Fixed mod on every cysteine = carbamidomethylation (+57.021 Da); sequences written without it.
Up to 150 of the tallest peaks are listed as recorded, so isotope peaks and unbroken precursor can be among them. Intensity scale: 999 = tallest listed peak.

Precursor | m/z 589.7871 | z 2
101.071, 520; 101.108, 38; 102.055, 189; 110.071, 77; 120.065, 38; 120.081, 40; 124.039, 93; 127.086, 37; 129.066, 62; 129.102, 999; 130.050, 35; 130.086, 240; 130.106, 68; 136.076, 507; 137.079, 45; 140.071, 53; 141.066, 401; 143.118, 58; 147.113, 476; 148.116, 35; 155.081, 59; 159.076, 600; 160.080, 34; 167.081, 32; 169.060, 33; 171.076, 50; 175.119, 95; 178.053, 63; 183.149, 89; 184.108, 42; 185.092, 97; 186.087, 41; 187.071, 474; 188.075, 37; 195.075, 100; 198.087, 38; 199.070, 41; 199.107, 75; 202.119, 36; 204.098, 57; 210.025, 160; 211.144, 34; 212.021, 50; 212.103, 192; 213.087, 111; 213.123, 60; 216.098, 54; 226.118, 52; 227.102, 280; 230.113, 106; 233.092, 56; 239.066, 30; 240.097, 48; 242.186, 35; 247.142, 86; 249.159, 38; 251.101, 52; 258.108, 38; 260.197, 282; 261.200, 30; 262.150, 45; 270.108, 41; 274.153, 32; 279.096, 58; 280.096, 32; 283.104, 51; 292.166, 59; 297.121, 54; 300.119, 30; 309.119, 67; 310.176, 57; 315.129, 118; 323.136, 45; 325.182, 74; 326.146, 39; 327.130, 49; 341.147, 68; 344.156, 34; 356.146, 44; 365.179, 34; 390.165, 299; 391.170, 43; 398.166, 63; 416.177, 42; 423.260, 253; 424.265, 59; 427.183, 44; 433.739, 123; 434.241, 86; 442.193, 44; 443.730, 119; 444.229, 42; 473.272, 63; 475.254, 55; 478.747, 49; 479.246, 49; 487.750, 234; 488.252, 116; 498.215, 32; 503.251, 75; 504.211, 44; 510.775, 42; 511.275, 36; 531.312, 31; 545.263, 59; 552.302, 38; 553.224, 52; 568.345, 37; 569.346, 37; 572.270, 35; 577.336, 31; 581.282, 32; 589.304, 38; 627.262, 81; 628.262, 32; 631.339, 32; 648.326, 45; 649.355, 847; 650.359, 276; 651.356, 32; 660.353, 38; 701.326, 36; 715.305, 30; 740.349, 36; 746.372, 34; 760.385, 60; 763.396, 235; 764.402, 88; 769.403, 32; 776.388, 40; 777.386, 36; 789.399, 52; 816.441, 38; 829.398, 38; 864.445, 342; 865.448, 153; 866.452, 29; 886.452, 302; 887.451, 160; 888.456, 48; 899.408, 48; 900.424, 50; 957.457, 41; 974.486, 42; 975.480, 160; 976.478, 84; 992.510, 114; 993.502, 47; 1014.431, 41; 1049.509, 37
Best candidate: GEQTNPEYLK (confidence 99%)
Modifications: none; Molecular formula: C51H79N13O19; Error: -1.6 ppm; Protein match: glutathione transferase (LOC104231772, A0A1U7WX02); Protein positions: 49-58; Order not shown by the fragments: G1-E2
Matched peaks: immonium Q 101.071, immonium K 101.108, immonium E 102.055, y1-H2O 129.102, y1-NH3 130.086, y1-H2O M+1 130.106, immonium Y 136.076, immonium Y M+1 137.079, y1 147.113, y1 M+1 148.116, a2 159.076, a2 M+1 160.080, b2-H2O 169.060, int(NP-CO) 184.108, b2 187.071, b2 M+1 188.075, int(TN-H2O) 198.087, int(PE-CO) 199.107, int(QT-CO) 202.119, int(NP) 212.103, int(TN) 216.098, int(PE) 227.102, int(QT) 230.113, int(EQ-H2O) 240.097, y2-H2O 242.186, int(EQ) 258.108, y2 260.197, y2 M+1 261.200, b3-H2O 297.121, b3 315.129, int(NPE-H2O) 323.136, y5++ 325.182, int(QTN-H2O) 326.146, int(NPE) 341.147, int(QTN) 344.156, int(PEY) 390.165, int(PEY) M+1 391.170, b4-H2O 398.166, b4 416.177, y3 423.260, y3 M+1 424.265, int(TNPE) 442.193, y8-H2O++ 487.750, y8-H2O++ M+1 488.252, int(PEYL) 503.251, int(NPEY) 504.211, y4 552.302, y5-H2O 631.339, y5 649.355, y5 M+1 650.359, y5 M+2 651.356, y6-NH3 746.372, y6 763.396, y6 M+1 764.402, y7 864.445, y7 M+1 865.448, y7 M+2 866.452, y8-H2O 974.486, y8-NH3 975.480, y8-NH3 M+1 976.478, y8 992.510
Likely co-fragmented peptide: KYPEEAAELK (2+, m/z 589.31): b2 292.166, y5 531.312, y6 660.353, y7 789.399, y8 886.452, y9 1049.509

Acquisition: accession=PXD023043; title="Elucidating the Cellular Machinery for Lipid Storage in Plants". The specimen is from Nicotiana benthamiana. The study searches for proteins that interact with lipid droplet biogenesis factors in plants. GFP-tagged Arabidopsis LDIP and SEIPIN1 (with or without co-expressed LEC2) or free GFP were transiently expressed in Nicotiana benthamiana leaves and captured on GFP-Trap beads, and co-purified proteins were identified by mass spectrometry. Conditions of this sample: material: leaf GFP affinity capture eluate; extract: GFP-Trap pull-down, in-gel trypsin digest. Peptides were produced with trypsin as the protease. The mass spectrometer was Q Exactive.